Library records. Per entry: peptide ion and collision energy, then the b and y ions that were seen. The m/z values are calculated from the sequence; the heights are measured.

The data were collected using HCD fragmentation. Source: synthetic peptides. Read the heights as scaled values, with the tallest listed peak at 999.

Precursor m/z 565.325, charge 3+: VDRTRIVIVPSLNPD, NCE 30
134.045	12	y1+
231.098	831	y2+
345.140	24	y3+
371.204	3	b3+
420.756	5	b7++
477.298	21	b8++
526.832	96	b9++
575.359	9	b10++
618.875	206	b11++
675.417	265	b12++
732.438	999	b13++
1052.657	9	b9+

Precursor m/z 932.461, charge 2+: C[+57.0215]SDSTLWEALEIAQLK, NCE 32
147.113	330	y1+
248.070	180	b2+
260.197	334	y2+
363.097	519	b3+
388.255	107	y3+
450.129	104	b4+
459.293	391	y4+
572.377	152	y5+
701.419	317	y6+
814.503	183	y7+
885.540	437	y8+
1014.583	519	y9+
1200.662	999	y10+
1313.746	184	y11+

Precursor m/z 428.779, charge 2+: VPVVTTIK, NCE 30
147.113	134	y1+
197.128	190	b2+
260.197	32	y2+
296.197	30	b3+
361.245	21	y3+
379.245	999	y7++
462.292	76	y4+
561.361	283	y5+
660.429	237	y6+
757.482	204	y7+